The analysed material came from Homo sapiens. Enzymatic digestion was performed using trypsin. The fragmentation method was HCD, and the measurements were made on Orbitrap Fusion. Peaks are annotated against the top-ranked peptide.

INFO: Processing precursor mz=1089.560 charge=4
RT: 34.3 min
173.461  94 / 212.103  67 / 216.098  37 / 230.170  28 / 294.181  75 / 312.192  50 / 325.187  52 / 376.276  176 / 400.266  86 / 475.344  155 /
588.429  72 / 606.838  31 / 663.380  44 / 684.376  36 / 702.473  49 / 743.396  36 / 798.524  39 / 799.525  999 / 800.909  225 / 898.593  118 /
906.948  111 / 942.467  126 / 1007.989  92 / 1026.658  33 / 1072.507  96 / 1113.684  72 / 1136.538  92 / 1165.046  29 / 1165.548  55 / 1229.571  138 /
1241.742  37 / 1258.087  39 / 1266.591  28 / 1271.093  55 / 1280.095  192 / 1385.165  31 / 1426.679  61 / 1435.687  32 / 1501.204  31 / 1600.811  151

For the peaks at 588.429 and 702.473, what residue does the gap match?
They sit 114.044 apart, and that matches asparagine (N) (residue mass 114.043).

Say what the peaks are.
376.28 (y1 +K[+229.1629]) | 475.34 (y2 +V) | 588.43 (y3 +I) | 702.47 (y4 +N) | 799.53 (y5 +P) | 400.27 (y5++) | 898.59 (y6 +V) | 1026.66 (y7 +Q) | 1113.68 (y8 +S) | 1241.74 (y9 +Q) | 606.84 (b8++) | 663.38 (b9++ +L) | 743.40 (b10++ +C[+57.0215]) | 1600.81 (b11 +D) | 800.91 (b11++) | 906.95 (b13++ +PD) | 942.47 (b14++ +A) | 1007.99 (b15++ +M) | 1072.51 (b16++ +E) | 1136.54 (b17++ +Q) | 1165.05 (b18++ +G) | 1229.57 (b19++ +E) | 1280.10 (b20++ +T) | 1385.17 (b22++ +PL) | 1435.69 (b23++ +T) | 1501.20 (b24++ +M) | 1271.09 (b20-H2O++) | 1426.68 (b23-H2O++) | 212.10 (int(PN)) | 216.10 (int(QS)) | 294.18 (int(TPL-H2O)) | 312.19 (int(TPL)) | 325.19 (int(PVQ)) | 684.38 (int(PLTMLQ)) | 230.17 (cleaved tag) | 1165.55 (b18++ isotope)

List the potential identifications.
[+229.1629]-QTRPVQSWLC[+57.0215]DPDAMEQGETPLTMLQSQVPNIVK[+229.1629], very strong

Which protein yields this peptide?
Cullin-associated NEDD8-dissociated protein 1 (CAND1, Q86VP6), residues 404 to 437.

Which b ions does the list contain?
b8, b9, b10, b11, b13, b14, b15, b16, b17, b18, b19, b20, b22, b23 and b24.